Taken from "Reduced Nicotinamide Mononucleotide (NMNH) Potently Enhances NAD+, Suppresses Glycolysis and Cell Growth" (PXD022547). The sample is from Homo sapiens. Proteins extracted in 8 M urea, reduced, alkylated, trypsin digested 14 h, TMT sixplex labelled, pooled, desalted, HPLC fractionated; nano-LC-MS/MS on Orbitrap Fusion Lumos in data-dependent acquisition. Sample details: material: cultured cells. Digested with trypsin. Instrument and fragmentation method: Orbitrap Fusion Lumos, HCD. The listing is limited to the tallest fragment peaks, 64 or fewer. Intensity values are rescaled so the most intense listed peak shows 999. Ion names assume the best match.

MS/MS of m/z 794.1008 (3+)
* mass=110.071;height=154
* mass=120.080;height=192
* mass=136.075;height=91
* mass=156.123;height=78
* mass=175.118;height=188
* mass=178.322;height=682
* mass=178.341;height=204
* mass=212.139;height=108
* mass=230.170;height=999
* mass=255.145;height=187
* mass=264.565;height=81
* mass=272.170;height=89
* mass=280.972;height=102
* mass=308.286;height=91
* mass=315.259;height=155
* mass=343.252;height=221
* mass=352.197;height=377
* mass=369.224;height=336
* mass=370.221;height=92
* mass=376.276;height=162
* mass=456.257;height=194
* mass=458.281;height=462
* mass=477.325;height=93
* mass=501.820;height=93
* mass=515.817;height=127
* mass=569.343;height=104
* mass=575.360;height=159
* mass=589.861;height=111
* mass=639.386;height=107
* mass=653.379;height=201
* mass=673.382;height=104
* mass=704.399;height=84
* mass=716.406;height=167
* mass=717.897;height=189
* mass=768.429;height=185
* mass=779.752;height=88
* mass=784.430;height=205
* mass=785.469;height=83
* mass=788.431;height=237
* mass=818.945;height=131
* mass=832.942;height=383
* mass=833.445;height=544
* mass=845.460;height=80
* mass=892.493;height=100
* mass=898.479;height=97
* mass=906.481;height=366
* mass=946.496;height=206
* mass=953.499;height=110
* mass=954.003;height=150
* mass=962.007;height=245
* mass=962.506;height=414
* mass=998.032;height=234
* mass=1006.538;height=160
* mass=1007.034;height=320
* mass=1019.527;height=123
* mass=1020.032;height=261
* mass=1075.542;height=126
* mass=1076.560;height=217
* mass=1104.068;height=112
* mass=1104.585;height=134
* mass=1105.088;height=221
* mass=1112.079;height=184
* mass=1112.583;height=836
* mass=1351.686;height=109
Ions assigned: 120.080: Imm-F; 175.118: y1; 230.170: intact tag; 255.145: y2-NH3; 272.170: y2; 315.259: a1; 343.252: b1; 352.197: y3-NH3; 369.224: y3; 456.257: y4; 458.281: b2; 515.817: b5(2+); 569.343: y5; 653.379: b7(2+); 673.382: b4; 716.406: y6; 717.897: b8(2+); 768.429: b9(2+); 788.431: precursor-NH3(3+); 832.942: b10(2+); 833.445: b10(2+) 13C; 845.460: y7; 906.481: b11(2+); 946.496: y8; 953.499: y14-NH3(2+); 954.003: b12-H2O(2+); 962.007: y14(2+); 962.506: y14(2+) 13C; 998.032: b13-NH3(2+); 1006.538: b13(2+); 1007.034: b13(2+) 13C; 1019.527: y15(2+); 1020.032: y15(2+) 13C; 1075.542: y9
Top hit: (tmt)-IDQSK(tmt)FQETEFLSPPR (confidence 99%)
Calculated monoisotopic mass: 2379.2840 Da | Mass error: -1.4 ppm | Cleavages seen: 13 of 15 | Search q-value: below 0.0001